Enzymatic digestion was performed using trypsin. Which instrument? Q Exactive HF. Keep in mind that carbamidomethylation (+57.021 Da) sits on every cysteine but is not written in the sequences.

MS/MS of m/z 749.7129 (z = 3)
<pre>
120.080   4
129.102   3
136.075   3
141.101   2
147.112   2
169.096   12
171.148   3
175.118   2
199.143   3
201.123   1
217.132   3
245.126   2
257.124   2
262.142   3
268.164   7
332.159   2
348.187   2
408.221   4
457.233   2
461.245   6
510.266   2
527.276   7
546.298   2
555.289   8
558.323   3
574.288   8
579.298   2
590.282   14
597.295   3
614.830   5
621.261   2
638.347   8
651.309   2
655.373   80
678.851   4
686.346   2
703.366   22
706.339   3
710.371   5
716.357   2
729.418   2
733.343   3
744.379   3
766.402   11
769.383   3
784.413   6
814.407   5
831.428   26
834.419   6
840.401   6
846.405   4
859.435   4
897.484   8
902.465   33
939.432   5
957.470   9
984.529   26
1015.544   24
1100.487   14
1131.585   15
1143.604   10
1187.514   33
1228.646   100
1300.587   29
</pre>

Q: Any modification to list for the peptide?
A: No modifications to list.

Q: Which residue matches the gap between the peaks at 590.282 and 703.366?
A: Taking the difference yields 113.084, in agreement with leucine or isoleucine (L/I), residue mass 113.084.

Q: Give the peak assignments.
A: 120.080 [imm F] | 175.118 [y(1)] | 245.126 [y(2)-17] | 257.124 [b(4)] | 457.233 [b(6)] | 461.245 [y(4)] | 510.266 [b(7)-18] | 590.282 [y(5)] | 597.295 [b(8)-18] | 686.346 [y(6)-17] | 703.366 [y(6)] | 716.357 [y(13)-17^2+] | 814.407 [y(7)-17] | 831.428 [y(7)] | 902.465 [y(8)] | 957.470 [b(12)] | 1015.544 [y(9)] | 1143.604 [y(10)]

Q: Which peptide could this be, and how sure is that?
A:
1. GAGAVTASPSSAFQLAQLEAQSR [0.99]
Probable co-eluting peptide: VVLSSDEDVFGGFK [z=2] - 147.112 [y(1)] | 199.143 [b(2)] | 408.221 [y(4)] | 555.289 [y(5)] | 769.383 [y(7)] | 1100.487 [y(10)] | 1187.514 [y(11)]